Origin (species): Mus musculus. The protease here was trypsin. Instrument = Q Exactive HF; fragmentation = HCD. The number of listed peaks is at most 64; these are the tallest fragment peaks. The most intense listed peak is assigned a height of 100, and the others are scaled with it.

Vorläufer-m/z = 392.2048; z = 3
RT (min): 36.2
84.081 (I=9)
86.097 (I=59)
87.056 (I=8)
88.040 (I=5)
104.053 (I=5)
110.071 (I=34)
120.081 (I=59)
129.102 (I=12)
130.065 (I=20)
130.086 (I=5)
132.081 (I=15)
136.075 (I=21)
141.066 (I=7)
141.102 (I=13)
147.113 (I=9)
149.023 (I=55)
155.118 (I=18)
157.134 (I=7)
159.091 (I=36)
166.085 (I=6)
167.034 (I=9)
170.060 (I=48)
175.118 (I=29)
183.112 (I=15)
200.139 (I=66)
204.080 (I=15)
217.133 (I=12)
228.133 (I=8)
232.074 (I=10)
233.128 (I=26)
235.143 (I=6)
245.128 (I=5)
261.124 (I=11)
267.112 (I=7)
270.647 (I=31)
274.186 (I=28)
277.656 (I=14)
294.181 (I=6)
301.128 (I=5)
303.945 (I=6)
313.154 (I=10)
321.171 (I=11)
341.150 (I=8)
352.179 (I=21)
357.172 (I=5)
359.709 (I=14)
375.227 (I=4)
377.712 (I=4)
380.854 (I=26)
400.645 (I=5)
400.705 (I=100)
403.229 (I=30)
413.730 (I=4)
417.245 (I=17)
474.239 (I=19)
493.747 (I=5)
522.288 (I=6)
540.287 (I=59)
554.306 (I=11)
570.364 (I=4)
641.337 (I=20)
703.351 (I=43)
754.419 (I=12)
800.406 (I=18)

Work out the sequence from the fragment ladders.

The precursor at m/z 392.2048, charge 3+, has a neutral mass of 1173.593 Da.

In the y series, reading runs from the C-terminus and begins at water plus a proton (19.018):
y1 175.118: +156.100 = R
y2 274.186: +99.068 = V
y3 403.229: +129.043 = E
y4 540.287: +137.058 = H
y5 703.351: +163.064 = Y
y6 800.406: +97.055 = P
Last y ion to whole peptide (MH+): 374.19 = residues left unassigned

Putting the steps together: [gap 374.19]PYHEVR. This is not a full sequence.

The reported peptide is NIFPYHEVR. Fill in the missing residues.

374.19: NIF, 374.195 by calculation
Its calculated mass is 1173.593 Da, and the precursor gives 1173.593.

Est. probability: 0.99
Assigned peaks: 86.097 imm(L/I); 87.056 a1; 110.071 imm(H); 120.081 imm(F); 136.075 imm(Y); 175.118 y1; 200.139 a2; 217.133 internal FP-CO; 228.133 b2; 233.128 internal PY-CO; 245.128 internal FP; 261.124 internal PY; 270.647 y4++; 274.186 y2; 301.128 internal YH; 352.179 y5++; 400.705 y6++; 403.229 y3; 474.239 y7++; 540.287 y4; 703.351 y5; 800.406 y6
Likely co-fragmented peptide: WC(cam)ALSHLER, charge 3, m/z 391.19; its peaks: 417.245 y3; 554.306 y4; 641.337 y5; 754.419 y6